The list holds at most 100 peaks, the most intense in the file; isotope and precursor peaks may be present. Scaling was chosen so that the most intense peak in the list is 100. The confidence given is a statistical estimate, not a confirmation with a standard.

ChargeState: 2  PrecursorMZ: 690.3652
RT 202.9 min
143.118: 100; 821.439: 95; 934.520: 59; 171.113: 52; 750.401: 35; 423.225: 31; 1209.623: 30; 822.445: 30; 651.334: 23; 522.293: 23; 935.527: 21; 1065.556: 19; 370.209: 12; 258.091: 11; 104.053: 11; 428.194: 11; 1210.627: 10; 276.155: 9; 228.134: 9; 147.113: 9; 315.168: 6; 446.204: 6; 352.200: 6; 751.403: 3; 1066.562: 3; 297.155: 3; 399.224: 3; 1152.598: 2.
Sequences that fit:
1. GLGSMIAVEVFEK | near certain
PTMs: none; Elemental formula: C62H102N14O19S; Explained intensity: 95%; Cleavages seen: 11 of 12; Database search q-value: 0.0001; Protein match: 5-aminovalerate aminotransferase DavT (davT, Q88RB9); Species: Pseudomonas putida
Fragment matches: y1+ at 147.11, y2+ at 276.16, y3+ at 423.23, y4+ at 522.29, y5+ at 651.33, y6+ at 750.40, y7+ at 821.44, y8+ at 934.52, y9+ at 1065.56, y10+ at 1152.60, y11+ at 1209.62, b2+ at 171.11, b3+ at 228.13, b4+ at 315.17, b5+ at 446.20, b4-H2O+ at 297.16, b5-H2O+ at 428.19, a2+ at 143.12, int(AVEV) at 399.22, imm(M) at 104.05, y6+ isotope at 751.40, y7+ isotope at 822.45, y8+ isotope at 935.53, y9+ isotope at 1066.56, y11+ isotope at 1210.63

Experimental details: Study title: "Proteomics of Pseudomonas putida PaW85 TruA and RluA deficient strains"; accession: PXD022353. Sample: Pseudomonas putida KT2440. Experimental condition: strain: PaW85 (KT2440 isogenic); material: whole cells; genotype: truA deletion; medium: M9 glucose + casamino acids; time: mid-log phase. Digestion: trypsin. Instrument = LTQ Orbitrap XL.